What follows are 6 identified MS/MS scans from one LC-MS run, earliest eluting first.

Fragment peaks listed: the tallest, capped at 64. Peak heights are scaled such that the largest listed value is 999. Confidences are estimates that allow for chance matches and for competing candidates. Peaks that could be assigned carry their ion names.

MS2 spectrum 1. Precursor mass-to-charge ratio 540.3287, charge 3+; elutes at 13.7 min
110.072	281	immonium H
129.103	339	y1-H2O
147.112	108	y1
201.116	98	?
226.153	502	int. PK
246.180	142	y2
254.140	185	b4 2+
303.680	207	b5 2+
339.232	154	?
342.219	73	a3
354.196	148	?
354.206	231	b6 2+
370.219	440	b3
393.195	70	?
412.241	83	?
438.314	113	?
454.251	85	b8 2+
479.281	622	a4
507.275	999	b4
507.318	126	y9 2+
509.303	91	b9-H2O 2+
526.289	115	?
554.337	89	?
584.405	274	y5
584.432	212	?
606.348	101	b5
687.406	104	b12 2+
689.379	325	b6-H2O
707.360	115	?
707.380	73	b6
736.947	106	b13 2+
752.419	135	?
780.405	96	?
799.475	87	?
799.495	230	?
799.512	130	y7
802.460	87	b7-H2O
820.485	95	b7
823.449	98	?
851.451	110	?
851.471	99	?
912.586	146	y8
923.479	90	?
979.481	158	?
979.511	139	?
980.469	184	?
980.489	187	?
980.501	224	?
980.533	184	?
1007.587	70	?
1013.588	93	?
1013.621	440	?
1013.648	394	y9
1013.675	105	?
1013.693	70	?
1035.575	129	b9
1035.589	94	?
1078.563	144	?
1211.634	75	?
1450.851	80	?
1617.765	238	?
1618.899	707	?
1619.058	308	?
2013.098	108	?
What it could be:
  RVNHVTLSQPKIVK	99%

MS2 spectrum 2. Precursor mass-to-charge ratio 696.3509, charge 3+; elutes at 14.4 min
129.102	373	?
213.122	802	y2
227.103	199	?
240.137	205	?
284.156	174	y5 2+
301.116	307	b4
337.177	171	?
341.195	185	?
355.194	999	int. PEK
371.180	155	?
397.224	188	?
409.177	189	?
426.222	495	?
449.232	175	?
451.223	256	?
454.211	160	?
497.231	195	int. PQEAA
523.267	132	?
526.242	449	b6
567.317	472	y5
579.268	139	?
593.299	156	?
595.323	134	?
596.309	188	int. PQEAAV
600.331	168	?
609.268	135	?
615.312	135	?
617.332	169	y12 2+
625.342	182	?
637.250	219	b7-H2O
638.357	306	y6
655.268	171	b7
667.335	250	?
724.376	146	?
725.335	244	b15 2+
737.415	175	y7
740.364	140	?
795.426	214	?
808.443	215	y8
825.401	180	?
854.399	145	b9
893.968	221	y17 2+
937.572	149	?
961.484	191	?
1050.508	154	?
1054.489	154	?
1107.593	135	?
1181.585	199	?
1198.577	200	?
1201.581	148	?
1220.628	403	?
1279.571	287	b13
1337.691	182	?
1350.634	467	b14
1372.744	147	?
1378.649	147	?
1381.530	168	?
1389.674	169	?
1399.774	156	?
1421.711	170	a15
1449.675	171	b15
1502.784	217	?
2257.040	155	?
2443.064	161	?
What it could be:
  AGGDPQEAKPQEAAVAPEKPP	90%

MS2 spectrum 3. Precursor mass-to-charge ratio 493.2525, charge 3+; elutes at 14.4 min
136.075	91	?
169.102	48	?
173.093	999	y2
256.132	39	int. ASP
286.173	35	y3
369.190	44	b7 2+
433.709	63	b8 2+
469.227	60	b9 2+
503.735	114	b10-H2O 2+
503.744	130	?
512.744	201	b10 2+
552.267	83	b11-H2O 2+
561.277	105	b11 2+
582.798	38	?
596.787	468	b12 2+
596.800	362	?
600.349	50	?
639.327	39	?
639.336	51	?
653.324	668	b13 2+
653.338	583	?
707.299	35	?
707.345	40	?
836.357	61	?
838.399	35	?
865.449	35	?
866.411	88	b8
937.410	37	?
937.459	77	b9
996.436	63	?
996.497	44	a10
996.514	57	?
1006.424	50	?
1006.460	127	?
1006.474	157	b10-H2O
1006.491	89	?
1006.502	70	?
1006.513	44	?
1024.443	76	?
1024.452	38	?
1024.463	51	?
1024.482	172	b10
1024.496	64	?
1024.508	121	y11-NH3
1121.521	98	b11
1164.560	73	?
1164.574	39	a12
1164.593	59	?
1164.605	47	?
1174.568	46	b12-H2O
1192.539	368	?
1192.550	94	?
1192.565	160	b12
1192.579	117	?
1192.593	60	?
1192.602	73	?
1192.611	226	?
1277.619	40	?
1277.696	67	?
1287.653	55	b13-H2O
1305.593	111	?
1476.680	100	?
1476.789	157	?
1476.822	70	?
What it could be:
  GLEHRGSEASPALPG	99%

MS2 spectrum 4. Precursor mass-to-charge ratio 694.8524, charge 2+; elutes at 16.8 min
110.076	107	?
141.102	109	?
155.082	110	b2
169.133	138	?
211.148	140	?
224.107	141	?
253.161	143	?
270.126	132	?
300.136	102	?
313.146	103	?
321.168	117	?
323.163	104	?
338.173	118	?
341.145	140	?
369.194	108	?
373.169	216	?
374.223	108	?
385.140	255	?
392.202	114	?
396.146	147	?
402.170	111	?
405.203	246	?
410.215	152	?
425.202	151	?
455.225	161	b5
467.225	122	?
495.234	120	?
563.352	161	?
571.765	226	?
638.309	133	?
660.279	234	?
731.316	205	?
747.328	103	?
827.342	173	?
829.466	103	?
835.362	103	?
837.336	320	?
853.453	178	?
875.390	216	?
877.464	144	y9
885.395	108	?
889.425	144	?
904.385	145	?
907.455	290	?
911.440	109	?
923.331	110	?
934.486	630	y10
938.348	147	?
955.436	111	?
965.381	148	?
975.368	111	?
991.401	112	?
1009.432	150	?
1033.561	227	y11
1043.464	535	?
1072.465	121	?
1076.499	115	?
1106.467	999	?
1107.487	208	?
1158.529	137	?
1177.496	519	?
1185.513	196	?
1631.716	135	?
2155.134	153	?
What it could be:
  GPSNVGAGSLDISKS	90%

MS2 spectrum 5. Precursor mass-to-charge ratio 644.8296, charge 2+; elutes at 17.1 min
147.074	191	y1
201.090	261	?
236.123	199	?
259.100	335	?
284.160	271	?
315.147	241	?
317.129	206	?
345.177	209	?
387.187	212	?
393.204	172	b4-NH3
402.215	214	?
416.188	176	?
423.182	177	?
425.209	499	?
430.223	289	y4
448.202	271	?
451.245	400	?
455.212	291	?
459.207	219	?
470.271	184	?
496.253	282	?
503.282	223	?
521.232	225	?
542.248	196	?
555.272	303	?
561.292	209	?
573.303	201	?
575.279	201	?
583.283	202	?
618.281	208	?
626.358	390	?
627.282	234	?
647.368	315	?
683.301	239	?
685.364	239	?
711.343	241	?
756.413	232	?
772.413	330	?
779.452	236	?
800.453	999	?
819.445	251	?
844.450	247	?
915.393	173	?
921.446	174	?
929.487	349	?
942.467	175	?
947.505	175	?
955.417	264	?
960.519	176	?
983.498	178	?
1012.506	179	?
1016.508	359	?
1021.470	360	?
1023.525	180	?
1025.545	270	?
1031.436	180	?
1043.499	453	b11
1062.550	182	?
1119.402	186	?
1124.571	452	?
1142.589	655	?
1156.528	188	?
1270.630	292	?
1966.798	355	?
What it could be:
  KPSPASGFSPSVQ	90%

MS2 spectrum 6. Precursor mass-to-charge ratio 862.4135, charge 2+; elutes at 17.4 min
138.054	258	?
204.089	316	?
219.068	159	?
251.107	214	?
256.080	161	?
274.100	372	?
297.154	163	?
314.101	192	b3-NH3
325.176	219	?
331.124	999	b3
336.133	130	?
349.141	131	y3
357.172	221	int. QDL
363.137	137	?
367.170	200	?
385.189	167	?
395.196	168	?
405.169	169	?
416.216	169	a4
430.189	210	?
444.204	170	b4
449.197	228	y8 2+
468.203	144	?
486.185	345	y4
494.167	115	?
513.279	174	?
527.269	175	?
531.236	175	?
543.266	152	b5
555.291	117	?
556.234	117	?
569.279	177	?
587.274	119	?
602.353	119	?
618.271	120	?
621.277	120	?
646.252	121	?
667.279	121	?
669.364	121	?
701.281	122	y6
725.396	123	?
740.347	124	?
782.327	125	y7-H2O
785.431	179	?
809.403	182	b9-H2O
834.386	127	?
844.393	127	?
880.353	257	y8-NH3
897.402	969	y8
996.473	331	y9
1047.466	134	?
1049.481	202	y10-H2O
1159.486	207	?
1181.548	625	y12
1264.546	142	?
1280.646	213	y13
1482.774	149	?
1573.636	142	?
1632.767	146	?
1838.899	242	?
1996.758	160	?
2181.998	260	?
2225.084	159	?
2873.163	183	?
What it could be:
  SQDLVGGAVPVQSHSEN	99%

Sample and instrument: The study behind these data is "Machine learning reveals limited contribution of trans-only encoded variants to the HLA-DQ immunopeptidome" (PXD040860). Material from Homo sapiens was analysed. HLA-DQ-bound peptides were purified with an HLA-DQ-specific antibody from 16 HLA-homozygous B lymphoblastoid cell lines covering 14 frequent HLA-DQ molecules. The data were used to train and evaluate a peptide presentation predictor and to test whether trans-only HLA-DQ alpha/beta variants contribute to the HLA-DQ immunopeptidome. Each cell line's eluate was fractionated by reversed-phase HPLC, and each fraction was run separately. Sample conditions: run type: fraction series; strain: IHW09043; material: HLA-homozygous B lymphoblastoid cells; medium: RPMI with 15% fetal bovine serum and sodium pyruvate; extract: HLA-DQ-bound peptides (SPVL3 antibody affinity eluate); fraction: RP-HPLC fraction 17. The peptides went into the measurement without being digested by a protease. Source instrument: TripleTOF 5600.